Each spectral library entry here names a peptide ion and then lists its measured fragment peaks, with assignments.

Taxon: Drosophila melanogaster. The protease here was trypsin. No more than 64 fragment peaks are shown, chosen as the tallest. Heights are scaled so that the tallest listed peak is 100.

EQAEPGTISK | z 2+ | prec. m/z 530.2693
112.09, 3.24% | 115.09, 1.44% | 116.07, 3.12% | 129.07, 6.98%
129.10, 1.75% [y1-H2O] | 147.08, 2.94% | 154.06, 1.96% | 157.11, 2.45%
158.09, 6.46% | 172.07, 2.29% | 173.09, 1.98% | 175.12, 100.00%
199.18, 17.82% | 201.09, 6.48% | 201.13, 1.76% | 212.11, 4.22%
226.12, 6.00% | 227.11, 1.47% | 227.18, 21.64% | 234.15, 5.08% [y2]
238.12, 1.60% [internal-PGT-H2O] | 240.10, 21.93% [b2-H2O] | 241.08, 2.28% [b2-NH3] | 241.13, 1.45%
243.14, 5.44% | 244.13, 3.35% | 251.12, 1.53% | 252.10, 3.30%
256.13, 3.26% [internal-PGT] | 258.11, 3.90% [b2] | 262.14, 2.44% | 269.13, 28.18%
270.11, 1.34% | 271.18, 1.65% | 283.14, 2.16% | 287.14, 46.43%
294.11, 2.95% | 301.68, 4.10% [y6^2] | 304.17, 8.22% | 311.14, 13.85% [b3-H2O]
323.21, 1.34% | 329.15, 1.44% [b3] | 341.22, 3.24% | 347.23, 2.62% [y3]
351.21, 2.23% | 356.22, 7.94% | 369.22, 3.47% [internal-PGTI] | 382.21, 2.54%
400.22, 18.99% | 417.25, 3.49% | 448.28, 1.34% [y4] | 456.25, 2.26% [internal-PGTIS]
473.27, 1.77% | 488.31, 5.66% | 495.30, 11.04% | 496.28, 4.70%
505.30, 2.01% [y5] | 512.32, 9.86% | 513.31, 50.70% | 584.35, 4.06% [y6-H2O]
602.36, 41.10% [y6] | 713.39, 2.78% [y7-H2O] | 731.40, 2.60% [y7] | 802.44, 8.79% [y8]
How sure: very strong

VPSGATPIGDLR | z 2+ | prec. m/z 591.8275
120.08, 5.23% | 129.10, 11.00% | 130.09, 4.17% | 136.08, 16.92%
147.11, 5.74% | 149.42, 6.71% | 149.44, 7.10% | 149.45, 6.65%
157.10, 12.45% [internal-PS-CO] | 159.09, 4.67% | 164.07, 9.14% | 169.13, 19.46% [a2]
175.12, 13.26% [y1] | 181.10, 12.68% | 185.09, 18.49% [internal-PS] | 197.13, 18.13% [b2]
216.10, 4.61% [internal-SGA] | 224.10, 7.18% [internal-PSG-H2O] | 230.08, 5.22% | 234.15, 22.16%
242.11, 10.59% [internal-PSG] | 244.09, 6.41% | 276.10, 13.31% | 279.11, 10.39%
284.09, 5.09% | 284.16, 4.27% [b3] | 285.16, 11.02% | 288.20, 83.25% [y2]
293.13, 13.16% | 299.14, 4.23% | 313.15, 21.36% [internal-PSGA] | 335.70, 4.94% [y6^2]
337.15, 7.65% | 349.17, 10.05% | 355.16, 28.08% | 382.17, 4.70%
383.16, 13.42% | 384.23, 4.55% [a5] | 386.21, 5.65% | 396.19, 19.58%
412.22, 4.73% [b5] | 414.20, 15.67% [internal-PSGAT] | 459.22, 4.85% | 460.25, 7.76% [y4]
467.26, 4.18% | 477.23, 9.94% | 495.26, 9.99% [b6-H2O] | 513.27, 5.77% [b6]
533.29, 10.78% [y11-H2O^2] | 542.30, 50.93% [y11^2] | 573.35, 4.07% | 609.30, 4.10%
670.39, 94.78% [y6] | 693.31, 30.83% | 771.44, 35.16% [y7] | 796.39, 8.95%
809.35, 5.28% | 842.48, 11.27% [y8] | 895.44, 8.01% | 899.50, 45.80% [y9]
968.52, 8.16% [y10-H2O] | 986.53, 100.00% [y10] | 996.52, 5.86% | 1083.58, 15.47% [y11]
How sure: very strong